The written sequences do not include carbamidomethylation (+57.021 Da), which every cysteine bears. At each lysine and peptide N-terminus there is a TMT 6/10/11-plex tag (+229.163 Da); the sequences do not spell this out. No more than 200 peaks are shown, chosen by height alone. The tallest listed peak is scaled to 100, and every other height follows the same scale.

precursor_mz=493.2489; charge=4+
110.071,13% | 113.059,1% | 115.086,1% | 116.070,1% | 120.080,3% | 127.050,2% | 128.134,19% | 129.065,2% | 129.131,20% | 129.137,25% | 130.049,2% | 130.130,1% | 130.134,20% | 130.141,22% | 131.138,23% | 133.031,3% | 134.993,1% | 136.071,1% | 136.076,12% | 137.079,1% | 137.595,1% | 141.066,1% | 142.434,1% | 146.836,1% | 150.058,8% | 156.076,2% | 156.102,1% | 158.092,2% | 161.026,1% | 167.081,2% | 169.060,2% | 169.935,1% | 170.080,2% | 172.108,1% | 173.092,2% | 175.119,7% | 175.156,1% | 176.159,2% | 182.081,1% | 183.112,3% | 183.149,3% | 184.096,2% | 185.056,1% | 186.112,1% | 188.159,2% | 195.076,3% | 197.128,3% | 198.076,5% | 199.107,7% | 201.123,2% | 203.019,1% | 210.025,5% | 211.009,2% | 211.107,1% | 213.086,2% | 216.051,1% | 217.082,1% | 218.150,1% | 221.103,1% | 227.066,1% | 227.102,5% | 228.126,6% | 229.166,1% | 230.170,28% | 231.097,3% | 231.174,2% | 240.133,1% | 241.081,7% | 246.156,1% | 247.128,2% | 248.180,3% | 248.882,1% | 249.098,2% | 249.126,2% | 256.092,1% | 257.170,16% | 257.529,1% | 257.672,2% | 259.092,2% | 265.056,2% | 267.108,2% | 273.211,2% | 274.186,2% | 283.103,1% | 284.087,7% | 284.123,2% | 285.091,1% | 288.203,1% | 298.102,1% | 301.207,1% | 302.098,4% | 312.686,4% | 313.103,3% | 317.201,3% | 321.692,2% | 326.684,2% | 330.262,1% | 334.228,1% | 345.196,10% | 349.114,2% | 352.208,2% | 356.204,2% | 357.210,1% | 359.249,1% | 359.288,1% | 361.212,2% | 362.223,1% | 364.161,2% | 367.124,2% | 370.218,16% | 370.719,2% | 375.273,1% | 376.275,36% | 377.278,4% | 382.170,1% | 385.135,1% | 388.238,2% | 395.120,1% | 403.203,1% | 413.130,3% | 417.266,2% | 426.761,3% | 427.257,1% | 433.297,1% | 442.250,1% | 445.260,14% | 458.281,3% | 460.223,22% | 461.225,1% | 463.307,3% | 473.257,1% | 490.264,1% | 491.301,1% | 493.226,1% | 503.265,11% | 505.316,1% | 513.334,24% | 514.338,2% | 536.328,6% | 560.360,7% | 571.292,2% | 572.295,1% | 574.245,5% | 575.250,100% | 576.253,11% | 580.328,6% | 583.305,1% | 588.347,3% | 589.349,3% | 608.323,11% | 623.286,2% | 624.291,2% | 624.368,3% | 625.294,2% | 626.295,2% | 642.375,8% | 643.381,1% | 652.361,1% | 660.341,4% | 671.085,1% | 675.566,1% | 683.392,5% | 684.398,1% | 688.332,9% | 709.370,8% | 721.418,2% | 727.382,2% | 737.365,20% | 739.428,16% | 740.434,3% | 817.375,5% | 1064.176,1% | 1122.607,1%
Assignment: DDDIEEGDLPEHK, very strong
PTMs: only the fixed ones | Formula: C78[13C]8H134N18[15N]2O32 | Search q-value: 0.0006 | Protein: LRP chaperone MESD (MESD, Q14696) | Observed mass: 1968.966 Da
Annotation:
imm. H	110.071
reporter	128.134
reporter	129.131
reporter	129.137
reporter	130.130
reporter	130.134
reporter	130.141
reporter	131.138
int(PE-CO)	199.107
int(PE)	227.102
tag ion	230.170
int(EE-CO)	231.097
tag ion isotope	231.174
int(EE-H2O)	241.081
int(EH-H2O)	249.098
y2 2+	257.170
y2 2+ isotope	257.672
int(EE)	259.092
int(EH)	267.108
int(EGD-H2O)	284.087
int(EGD-H2O) isotope	285.091
int(EGD)	302.098
y3-H2O 2+	312.686
a1	317.201
y3 2+	321.692
b1	345.196
y1-NH3	359.249
y4-H2O 2+	361.212
int(PEH)	364.161
y4 2+	370.218
y4 2+ isotope	370.719
y1	376.275
y1 isotope	377.278
y5 2+	426.761
b2	460.223
b2 isotope	461.225
y2	513.334
y2 isotope	514.338
b3	575.250
b3 isotope	576.253
y3-H2O	624.368
y3	642.375
y3 isotope	643.381
a4	660.341
b4	688.332
y4-H2O	721.418
y4	739.428
y4 isotope	740.434
b5	817.375

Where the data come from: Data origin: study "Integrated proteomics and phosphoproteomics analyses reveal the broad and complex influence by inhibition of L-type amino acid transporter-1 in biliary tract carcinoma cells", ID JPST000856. The sample comes from Homo sapiens. Recorded for this sample: strain: KKU-213; material: biliary tract cancer cells; extract: whole proteome. Digestion was done with trypsin. Instrument used: Q Exactive.